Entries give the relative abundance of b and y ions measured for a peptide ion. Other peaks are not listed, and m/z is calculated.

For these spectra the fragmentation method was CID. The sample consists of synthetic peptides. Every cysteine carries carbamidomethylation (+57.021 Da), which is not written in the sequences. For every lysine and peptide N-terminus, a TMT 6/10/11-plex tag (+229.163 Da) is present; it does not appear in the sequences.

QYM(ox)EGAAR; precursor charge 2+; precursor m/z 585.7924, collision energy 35
• 175.1190 Th / 203 (y1)
• 246.1561 Th / 51 (y2)
• 317.1932 Th / 17 (y3)
• 358.2288 Th / 288 (b1)
• 374.2146 Th / 999 (y4)
• 407.1816 Th / 17 (y7++)
• 503.2572 Th / 169 (y5)
• 521.2921 Th / 237 (b2)
• 650.2927 Th / 102 (y6)
• 668.3275 Th / 102 (b3)
• 797.3701 Th / 626 (b4)
• 813.3560 Th / 305 (y7)
• 854.3916 Th / 135 (b5)
• 925.4287 Th / 237 (b6)
• 996.4658 Th / 305 (b7)

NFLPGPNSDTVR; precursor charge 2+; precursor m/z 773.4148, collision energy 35
• 344.2131 Th / 120 (b1)
• 375.2350 Th / 130 (y3)
• 471.7356 Th / 10 (y9++)
• 490.2620 Th / 40 (y4)
• 491.2816 Th / 440 (b2)
• 577.2940 Th / 30 (y5)
• 604.3656 Th / 669 (b3)
• 701.4184 Th / 20 (b4)
• 758.4398 Th / 40 (b5)
• 788.3897 Th / 30 (y7)
• 845.4112 Th / 70 (y8)
• 942.4639 Th / 999 (y9)
• 969.5355 Th / 20 (b7)
• 1055.5480 Th / 140 (y10)
• 1056.5675 Th / 60 (b8)
• 1171.5945 Th / 140 (b9)
• 1202.6165 Th / 80 (y11)
• 1272.6422 Th / 20 (b10)
• 1371.7106 Th / 40 (b11)

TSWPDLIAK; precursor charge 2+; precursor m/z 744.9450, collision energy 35
• 331.2179 Th / 120 (b1)
• 376.2757 Th / 430 (y1)
• 418.2499 Th / 240 (b2)
• 443.2840 Th / 20 (y6++)
• 447.3128 Th / 290 (y2)
• 560.3969 Th / 170 (y3)
• 579.8397 Th / 30 (y8++)
• 604.3292 Th / 579 (b3)
• 673.4810 Th / 809 (y4)
• 701.3820 Th / 200 (b4)
• 788.5079 Th / 50 (y5)
• 816.4089 Th / 709 (b5)
• 885.5607 Th / 999 (y6)
• 929.4930 Th / 150 (b6)
• 1042.5770 Th / 150 (b7)
• 1071.6400 Th / 120 (y7)
• 1113.6141 Th / 190 (b8)
• 1158.6720 Th / 160 (y8)

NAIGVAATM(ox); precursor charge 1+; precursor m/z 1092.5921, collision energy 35
• 344.2131 Th / 90 (b1)
• 415.2502 Th / 200 (b2)
• 528.3343 Th / 450 (b3)
• 565.2650 Th / 20 (y6)
• 585.3558 Th / 390 (b4)
• 678.3491 Th / 30 (y7)
• 684.4242 Th / 849 (b5)
• 749.3862 Th / 30 (y8)
• 755.4613 Th / 899 (b6)
• 826.4984 Th / 989 (b7)
• 927.5461 Th / 999 (b8)

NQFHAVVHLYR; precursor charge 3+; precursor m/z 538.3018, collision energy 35
• 175.1190 Th / 30 (y1)
• 294.6663 Th / 110 (y4++)
• 338.1823 Th / 70 (y2)
• 344.2131 Th / 90 (b1)
• 378.7032 Th / 999 (b4++)
• 393.7347 Th / 50 (y6++)
• 414.2217 Th / 949 (b5++)
• 429.2532 Th / 210 (y7++)
• 451.2664 Th / 200 (y3)
• 463.7559 Th / 809 (b6++)
• 472.2717 Th / 240 (b2)
• 497.7827 Th / 180 (y8++)
• 513.2901 Th / 420 (b7++)
• 571.3169 Th / 70 (y9++)
• 581.8196 Th / 260 (b8++)
• 588.3253 Th / 609 (y4)
• 619.3401 Th / 699 (b3)
• 635.3462 Th / 20 (y10++)
• 638.3616 Th / 70 (b9++)
• 687.3937 Th / 709 (y5)
• 719.8933 Th / 110 (b10++)
• 756.3990 Th / 140 (b4)
• 786.4621 Th / 559 (y6)
• 827.4362 Th / 40 (b5)
• 857.4992 Th / 519 (y7)
• 926.5046 Th / 30 (b6)
• 994.5581 Th / 50 (y8)
• 1025.5730 Th / 60 (b7)

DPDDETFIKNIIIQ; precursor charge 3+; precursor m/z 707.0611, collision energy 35
• 260.1605 Th / 80 (y2)
• 345.1971 Th / 40 (b1)
• 373.2445 Th / 40 (y3)
• 486.3286 Th / 20 (y4)
• 535.8604 Th / 10 (y7++)
• 557.2769 Th / 40 (b3)
• 600.3715 Th / 50 (y5)
• 659.9185 Th / 20 (y9++)
• 672.3038 Th / 20 (b4)
• 760.4059 Th / 220 (b9++)
• 817.4273 Th / 40 (b10++)
• 873.9694 Th / 350 (b11++)
• 887.9930 Th / 50 (y13++)
• 930.5114 Th / 999 (b12++)
• 957.6295 Th / 20 (y6)
• 987.0534 Th / 539 (b13++)
• 1070.7135 Th / 20 (y7)

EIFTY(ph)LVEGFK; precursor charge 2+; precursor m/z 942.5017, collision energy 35
• 359.2128 Th / 470 (b1)
• 376.2757 Th / 380 (y1)
• 472.2969 Th / 509 (b2)
• 523.3442 Th / 140 (y2)
• 580.3656 Th / 999 (y3)
• 619.3653 Th / 370 (b3)
• 633.3226 Th / 10 (y8++)
• 709.4082 Th / 509 (y4)
• 720.4130 Th / 180 (b4)
• 808.4766 Th / 310 (y5)
• 921.5607 Th / 310 (y6)
• 963.4426 Th / 130 (b5)
• 1076.5267 Th / 330 (b6)
• 1164.5903 Th / 150 (y7)
• 1175.5951 Th / 450 (b7)
• 1265.6381 Th / 380 (y8)
• 1304.6377 Th / 569 (b8)
• 1361.6592 Th / 120 (b9)
• 1412.7064 Th / 659 (y9)
• 1508.7275 Th / 200 (b10)
• 1525.7905 Th / 240 (y10)

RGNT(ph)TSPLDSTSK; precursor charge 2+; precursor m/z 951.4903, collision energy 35
• 376.2757 Th / 160 (y1)
• 386.2713 Th / 60 (b1)
• 443.2928 Th / 30 (b2)
• 463.3078 Th / 40 (y2)
• 463.7184 Th / 10 (b6++)
• 532.2953 Th / 10 (y8++)
• 557.3357 Th / 40 (b3)
• 564.3555 Th / 40 (y3)
• 582.8191 Th / 10 (y9++)
• 626.3002 Th / 20 (b9++)
• 651.3875 Th / 999 (y4)
• 669.8162 Th / 20 (b10++)
• 673.3261 Th / 20 (y10++)
• 720.3401 Th / 10 (b11++)
• 730.3476 Th / 30 (y11++)
• 738.3497 Th / 60 (b4)
• 763.8561 Th / 90 (b12++)
• 766.4144 Th / 120 (y5)
• 839.3974 Th / 40 (b5)
• 879.4985 Th / 150 (y6)
• 926.4294 Th / 120 (b6)
• 976.5513 Th / 350 (y7)
• 1063.5833 Th / 210 (y8)
• 1136.5663 Th / 60 (b8)
• 1164.6310 Th / 350 (y9)
• 1251.5931 Th / 559 (b9)
• 1345.6450 Th / 20 (y10)
• 1516.7094 Th / 40 (y12)

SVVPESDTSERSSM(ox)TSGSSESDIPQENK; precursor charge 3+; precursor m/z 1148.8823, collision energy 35
• 376.2757 Th / 545 (y1)
• 416.2707 Th / 136 (b2)
• 490.3187 Th / 91 (y2)
• 515.3391 Th / 272 (b3)
• 612.3918 Th / 91 (b4)
• 619.3613 Th / 45 (y3)
• 741.4344 Th / 45 (b5)
• 844.4726 Th / 726 (y5)
• 919.9356 Th / 136 (b15++)
• 943.4934 Th / 409 (b7)
• 957.5566 Th / 908 (y6)
• 991.9623 Th / 91 (b17++)
• 1044.5410 Th / 45 (b8)
• 1093.0156 Th / 136 (y18++)
• 1131.5731 Th / 91 (b9)
• 1159.6156 Th / 91 (y8)
• 1244.5452 Th / 999 (b22++)
• 1251.5768 Th / 363 (y21++)
• 1260.6157 Th / 91 (b10)
• 1301.0872 Th / 318 (b23++)
• 1352.6063 Th / 136 (y23++)
• 1465.6539 Th / 318 (y25++)
• 1478.1642 Th / 91 (b26++)
• 1503.7488 Th / 91 (b12)
• 1515.1881 Th / 91 (y26++)
• 1535.1857 Th / 45 (b27++)